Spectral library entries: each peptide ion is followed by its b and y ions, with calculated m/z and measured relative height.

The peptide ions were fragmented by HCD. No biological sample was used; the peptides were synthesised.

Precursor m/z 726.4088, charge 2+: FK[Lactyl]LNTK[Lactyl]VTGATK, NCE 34
147.1128 22 y1
248.1605 16 y2
319.1976 6 y3
348.1918 100 b2
376.2191 24 y4
461.2758 15 b3
477.2667 52 y5
575.3188 4 b4
576.3351 27 y6
776.4512 18 y7
877.4989 27 y8
991.5419 60 y9
1104.6259 95 y10
1304.7421 5 y11

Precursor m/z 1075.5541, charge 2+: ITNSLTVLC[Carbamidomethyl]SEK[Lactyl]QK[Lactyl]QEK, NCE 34
147.1128 14 y1
215.1390 34 b2
329.1819 67 b3
404.2140 38 y3
416.2140 71 b4
529.2980 31 b5
604.3301 100 y4
630.3457 20 b6
732.3887 61 y5
760.8849 61 y11^2
773.8927 15 b13^2
932.5048 60 y6
1061.5474 28 y7
1148.5793 99 y8

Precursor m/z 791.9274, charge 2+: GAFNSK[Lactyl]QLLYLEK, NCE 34
129.0659 10 b2
147.1128 55 y1
276.1343 20 b3
276.1554 52 y2
389.2395 66 y3
390.1772 8 b4
477.2092 9 b5
552.3028 100 y4
553.8264 6 y8^2
665.3868 53 y5
677.3253 8 b6
778.4709 53 y6
805.3839 5 b7
906.5295 60 y7
1106.6456 43 y8
1193.6776 59 y9
1307.6995 29 b11
1307.7206 29 y10

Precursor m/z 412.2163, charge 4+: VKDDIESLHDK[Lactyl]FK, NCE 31
147.1128 57 y1
228.1707 20 b2
229.6159 21 b4^2
294.1812 30 y2
305.1658 6 y4^2
343.1976 13 b3
373.6952 100 y5^2
396.8802 7 y9^3
430.2372 10 y6^2
458.2245 83 b4
473.7533 44 y7^2
494.2973 15 y3
538.2745 50 y8^2
571.3086 17 b5
594.8166 1 y9^2
609.3243 52 y4
652.3301 18 y10^2
709.8436 13 y11^2
746.3832 46 y5
900.4673 1 b8
946.4993 6 y7
1075.5419 3 y8

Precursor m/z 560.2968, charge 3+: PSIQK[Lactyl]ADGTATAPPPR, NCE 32
175.1190 20 y1
185.0921 10 b2
233.6423 31 y4^2
269.1608 1 y5^2
272.1717 7 y2
298.1761 4 b3
313.6790 6 b5^2
355.2032 1 y7^2
369.2245 15 y3
406.7111 5 b7^2
426.2347 9 b4
434.2378 1 y9^2
435.2218 3 b8^2
466.2773 100 y4
485.7456 3 b9^2
537.3143 18 y5
571.7880 1 b11^2
626.3508 20 b5
638.3621 14 y6
697.3879 8 b6
709.3992 8 y7
791.4152 2 y15^2
810.4468 2 y8
812.4149 9 b7
867.4683 1 y9
869.4363 4 b8
970.4840 1 b9
982.4952 1 y10
1041.5211 5 b10

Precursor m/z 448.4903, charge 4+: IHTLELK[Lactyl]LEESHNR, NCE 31
175.1190 31 y1
213.6140 9 y3^2
251.1503 50 b2
257.1300 14 y4^2
289.1619 15 y2
295.4789 1 y7^3
297.6659 1 b5^2
303.1798 1 b7^3
321.6513 4 y5^2
352.1979 30 b3
354.2080 3 b6^2
362.1842 25 y8^3
386.1726 32 y6^2
399.8789 4 y9^3
426.2208 24 y3
442.7147 100 y7^2
454.2660 5 b7^2
465.2820 18 b4
513.2528 32 y4
542.7727 46 y8^2
594.3246 51 b5
599.3148 11 y9^2
642.2954 66 y5
683.3666 4 b11^2
707.4086 37 b6
770.9019 1 y12^2
771.3380 48 y6
884.4221 15 y7
907.5247 6 b7
1084.5382 3 y8

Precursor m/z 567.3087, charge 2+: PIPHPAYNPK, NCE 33
147.1128 3 y1
211.1441 10 b2
244.1656 7 y2
358.2085 5 y3
413.7140 11 y7^2
445.2558 3 b4
462.2403 21 y8^2
518.7823 2 y9^2
521.2719 3 y4
592.3090 2 y5
689.3617 100 y6
826.4206 4 y7
923.4734 33 y8

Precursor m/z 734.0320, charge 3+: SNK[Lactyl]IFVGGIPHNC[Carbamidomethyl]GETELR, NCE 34
175.1190 14 y1
202.0822 10 b2
258.1448 1 b4^2
288.2030 18 y2
402.1983 100 b3
417.2456 2 y3
438.2347 1 b8^2
515.2824 6 b4
518.2933 6 y4
647.3359 1 y5
662.3508 2 b5
691.8277 2 y12^2
704.3574 7 y6
720.3384 2 y13^2
761.4192 1 b6
956.9465 2 b17^2
1382.6481 2 y12
1439.6696 3 y13

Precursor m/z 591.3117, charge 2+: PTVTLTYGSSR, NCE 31
175.1190 24 y1
199.1077 77 b2
262.1510 5 y2
298.1761 22 b3
349.1830 3 y3
399.2238 15 b4
406.2045 20 y4
442.7273 2 y8^2
492.2614 2 y9^2
569.2678 37 y5
613.3555 1 b6
670.3155 76 y6
783.3995 46 y7
884.4472 100 y8
920.4724 2 b9
983.5156 59 y9
1007.5044 1 b10
1084.5634 46 y10

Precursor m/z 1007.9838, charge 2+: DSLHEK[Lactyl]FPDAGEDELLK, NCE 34
147.1128 65 y1
260.1969 43 y2
453.2092 63 b4
502.3235 42 y4
582.2518 80 b5
635.2910 16 b11^2
782.3679 73 b6
850.4123 24 y14^2
874.4517 29 y8
929.4363 100 b7
1086.5314 83 y10
1141.5160 17 b9
1212.5531 26 b10
1233.5997 48 y11
1433.7158 21 y12
1562.7584 26 y13

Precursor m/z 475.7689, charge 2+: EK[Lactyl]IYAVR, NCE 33
175.1190 57 y1
274.1874 10 y2
311.1896 1 y5^2
330.1660 13 b2
345.2245 32 y3
443.2500 2 b3
508.2878 92 y4
621.3719 100 y5
677.3505 1 b5
821.4880 5 y6

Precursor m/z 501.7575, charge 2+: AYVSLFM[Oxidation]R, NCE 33
175.1190 84 y1
235.1077 95 b2
322.1544 8 y2
469.2228 16 y3
582.3068 22 y4
669.3389 100 y5
768.4073 58 y6

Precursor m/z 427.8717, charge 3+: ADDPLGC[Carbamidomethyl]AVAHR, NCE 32
175.1190 53 y1
187.0713 69 b2
192.1111 6 y3^2
241.6453 2 y4^2
277.1639 2 y5^2
302.0983 20 b3
312.1779 21 y2
357.1792 6 y6^2
383.2150 48 y3
385.6899 27 y7^2
399.1510 3 b4
442.2320 18 y8^2
482.2834 25 y4
490.7584 100 y9^2
512.2351 5 b5
548.2719 26 y10^2
553.3205 31 y5
605.7853 5 y11^2
713.3511 16 y6
729.2872 1 b7
770.3726 100 y7
800.3243 2 b8
883.4567 17 y8
899.3928 1 b9
980.5095 2 y9

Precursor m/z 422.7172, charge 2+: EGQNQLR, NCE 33
175.1190 24 y1
187.0713 13 b2
288.2030 1 y2
315.1299 1 b3
329.6852 6 y5^2
416.2616 1 y3
530.3045 1 y4
658.3631 100 y5